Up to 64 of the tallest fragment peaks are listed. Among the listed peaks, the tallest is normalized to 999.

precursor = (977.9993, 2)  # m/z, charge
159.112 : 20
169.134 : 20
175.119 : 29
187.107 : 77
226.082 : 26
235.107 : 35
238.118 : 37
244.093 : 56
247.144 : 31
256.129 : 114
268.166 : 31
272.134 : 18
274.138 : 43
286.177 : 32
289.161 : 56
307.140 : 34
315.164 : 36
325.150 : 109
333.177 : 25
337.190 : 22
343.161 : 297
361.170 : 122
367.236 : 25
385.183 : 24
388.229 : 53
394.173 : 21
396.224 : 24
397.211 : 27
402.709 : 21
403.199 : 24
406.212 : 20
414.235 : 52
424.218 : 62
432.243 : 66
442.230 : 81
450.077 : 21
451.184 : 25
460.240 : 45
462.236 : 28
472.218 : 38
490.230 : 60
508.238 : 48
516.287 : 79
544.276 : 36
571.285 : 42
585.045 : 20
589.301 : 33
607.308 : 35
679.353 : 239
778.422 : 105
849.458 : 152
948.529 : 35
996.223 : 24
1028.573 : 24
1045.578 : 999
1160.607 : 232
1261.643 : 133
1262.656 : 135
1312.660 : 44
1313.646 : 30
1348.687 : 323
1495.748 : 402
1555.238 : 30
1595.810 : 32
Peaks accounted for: 159.11 [a2]; 175.12 [y1]; 187.11 [b2]; 235.11 [internal FS]; 247.14 [internal VF]; 256.13 [b3-H2O]; 268.17 [internal PVA]; 272.13 [y2-NH3]; 274.14 [b3]; 289.16 [y2]; 333.18 [a4]; 343.16 [b4-H2O]; 361.17 [b4]; 367.24 [internal PVAV]; 388.23 [y3]; 432.24 [a5]; 442.23 [b5-H2O]; 451.18 [internal FSTD]; 460.24 [b5]; 462.24 [internal AVYQ]; 516.29 [y4]; 589.30 [b6-H2O]; 607.31 [b6]; 679.35 [y5]; 778.42 [y6]; 849.46 [y7]; 948.53 [y8]; 1045.58 [y9]; 1160.61 [y10]; 1261.64 [y11]; 1262.66 [y11 iso1]; 1348.69 [y12]; 1495.75 [y13]
Plausible peptides: {"VSSSVFSTDPVAVYQVNR": 0.99}
Mods: none
Formula: C86H135N23O29
Monoisotopic mass: 1953.9796 Da
Precursor error: +2.3 ppm
Share of listed intensity explained: 79%
Observed mass: 1953.984 Da

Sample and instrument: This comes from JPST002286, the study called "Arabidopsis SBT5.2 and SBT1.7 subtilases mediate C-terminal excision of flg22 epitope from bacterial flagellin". The sample: organism: Arabidopsis thaliana; strain: Columbia; material: native 2D gel piece of submerged culture medium; genotype: wild type; medium: B5 liquid medium with 1% sucrose; extract: in-gel Lys-C/trypsin digest. The enzyme used for digestion was trypsin. Peptides were fragmented with HCD and the spectra were recorded on Q Exactive.